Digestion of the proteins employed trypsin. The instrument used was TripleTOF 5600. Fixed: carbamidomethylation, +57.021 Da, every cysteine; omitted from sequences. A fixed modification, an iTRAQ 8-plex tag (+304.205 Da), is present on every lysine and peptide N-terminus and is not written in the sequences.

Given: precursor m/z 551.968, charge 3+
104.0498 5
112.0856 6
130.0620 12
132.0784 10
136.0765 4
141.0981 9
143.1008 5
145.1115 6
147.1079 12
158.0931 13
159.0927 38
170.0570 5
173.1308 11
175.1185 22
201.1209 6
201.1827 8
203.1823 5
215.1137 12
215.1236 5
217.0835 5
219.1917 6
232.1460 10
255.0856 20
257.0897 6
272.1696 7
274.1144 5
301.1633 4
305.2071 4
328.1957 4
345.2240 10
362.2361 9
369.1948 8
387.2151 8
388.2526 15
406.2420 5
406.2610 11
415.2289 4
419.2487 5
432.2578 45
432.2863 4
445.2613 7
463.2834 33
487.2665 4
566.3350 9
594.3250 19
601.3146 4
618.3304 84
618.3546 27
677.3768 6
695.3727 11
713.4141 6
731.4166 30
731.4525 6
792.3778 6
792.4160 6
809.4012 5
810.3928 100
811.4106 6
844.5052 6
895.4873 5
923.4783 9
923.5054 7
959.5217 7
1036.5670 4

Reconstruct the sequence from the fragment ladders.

With m/z 551.968 and charge 3+, the precursor has a neutral mass of 1652.882 Da.

y series, read from the C-terminus, starting from water plus a proton (19.018):
y1 175.1185: +156.1007 = R
y3 345.2240: +170.1055 = a gap, perhaps A + V, or G + L/I
y4 432.2578: +87.0338 = S
y5 618.3304: +186.0726 = W
y6 731.4166: +113.0862 = L/I
y7 844.5052: +113.0886 = L/I
y8 959.5217: +115.0165 = D
What remains between the final y ion and the whole peptide (MH+)? 694.37 = an unresolved gap

For the b series, read from the N-terminus and start from a proton (1.007):
b1 406.2610: +405.2537 = T with the terminal +304.21
b2 463.2834: +57.0224 = G
b3 594.3250: +131.0416 = M
b4 695.3727: +101.0477 = T
b5 810.3928: +115.0201 = D
b6 923.4783: +113.0855 = L/I
b7 1036.5670: +113.0887 = L/I

The steps fix TGMTDLLWS(170.1055 Da)R, where a mass stands for residues that they leave open. Leu and Ile weigh the same, so both are written L.

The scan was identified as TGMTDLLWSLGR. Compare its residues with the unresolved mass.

170.1055 Da is LG, whose residues add up to 170.106.
Whole peptide: calculated 1652.886 Da, measured 1652.882.

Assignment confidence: 99%
Fragment ions:
b5: 810.3928
y5: 618.3304
y4: 432.2578
W immonium: 159.0927
b2: 463.2834
y6: 731.4166
y1: 175.1185
b3: 594.3250
y1-17: 158.0931
y2-17: 215.1137
b4: 695.3727
b1: 406.2610
y3: 345.2240
a3: 566.3350
b6: 923.4783
y8: 959.5217
y6-18: 713.4141
y7: 844.5052
b5-18: 792.3778
R-17 immonium: 112.0856
a6: 895.4873
int TD: 217.0835
y5-17^2: 301.1633
y4-17: 415.2289
y5-17: 601.3146
b7: 1036.5670
y3-17: 328.1957